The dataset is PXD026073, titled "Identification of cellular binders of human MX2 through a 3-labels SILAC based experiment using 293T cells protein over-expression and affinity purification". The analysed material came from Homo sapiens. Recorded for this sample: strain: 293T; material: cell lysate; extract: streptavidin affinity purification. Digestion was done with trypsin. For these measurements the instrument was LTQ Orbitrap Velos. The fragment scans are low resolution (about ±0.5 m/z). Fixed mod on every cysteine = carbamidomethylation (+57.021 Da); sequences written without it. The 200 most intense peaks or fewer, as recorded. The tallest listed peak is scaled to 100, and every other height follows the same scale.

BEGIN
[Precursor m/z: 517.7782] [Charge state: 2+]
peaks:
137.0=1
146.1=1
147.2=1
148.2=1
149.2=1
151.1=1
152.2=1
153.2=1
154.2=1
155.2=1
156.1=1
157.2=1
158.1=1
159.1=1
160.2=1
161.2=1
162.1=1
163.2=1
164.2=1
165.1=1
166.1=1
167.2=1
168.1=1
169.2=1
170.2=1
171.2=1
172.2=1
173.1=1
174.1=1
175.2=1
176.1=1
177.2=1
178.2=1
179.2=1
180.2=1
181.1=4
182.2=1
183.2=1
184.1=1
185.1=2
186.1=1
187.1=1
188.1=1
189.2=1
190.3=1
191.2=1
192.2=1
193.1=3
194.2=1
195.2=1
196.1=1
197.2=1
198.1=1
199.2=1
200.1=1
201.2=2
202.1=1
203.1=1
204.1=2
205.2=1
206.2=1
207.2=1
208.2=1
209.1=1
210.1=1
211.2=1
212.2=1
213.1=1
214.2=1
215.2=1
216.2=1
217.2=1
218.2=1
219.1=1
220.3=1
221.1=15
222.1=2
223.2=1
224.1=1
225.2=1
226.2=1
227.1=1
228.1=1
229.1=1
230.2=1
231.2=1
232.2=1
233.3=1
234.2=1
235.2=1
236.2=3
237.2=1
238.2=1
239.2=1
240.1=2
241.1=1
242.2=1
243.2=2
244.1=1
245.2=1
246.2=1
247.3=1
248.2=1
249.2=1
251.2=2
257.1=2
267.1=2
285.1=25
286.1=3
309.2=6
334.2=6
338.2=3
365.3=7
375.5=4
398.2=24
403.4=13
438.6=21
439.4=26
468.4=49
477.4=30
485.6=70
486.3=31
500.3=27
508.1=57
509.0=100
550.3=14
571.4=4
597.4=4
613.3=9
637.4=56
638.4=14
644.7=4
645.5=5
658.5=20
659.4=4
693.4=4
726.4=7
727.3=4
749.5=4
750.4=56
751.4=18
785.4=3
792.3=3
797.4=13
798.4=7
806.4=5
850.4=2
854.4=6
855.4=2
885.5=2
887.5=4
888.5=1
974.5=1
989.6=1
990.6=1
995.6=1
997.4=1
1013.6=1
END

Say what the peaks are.
181.1	y1
309.2	y2
550.3	y4
637.4	y5
750.4	y6
887.5	y7
285.1	b2
398.2	b3
613.3	b5
726.4	b6
854.4	b7
267.1	b2-18
257.1	a2
509.0	p-18^2
638.4	y5 isotope
727.3	b6 isotope
751.4	y6 isotope
855.4	b7 isotope
888.5	y7 isotope

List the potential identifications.
* M(ox)HLSQIQR(+6) [secure, 98%]

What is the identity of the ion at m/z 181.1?
Peak at m/z 181.1, assigned y1: the last residue (R), charge 1+.

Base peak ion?
It is p-18^2 at m/z 509.0: the whole peptide after loss of water.

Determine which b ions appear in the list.
b2, b3, b5, b6 and b7.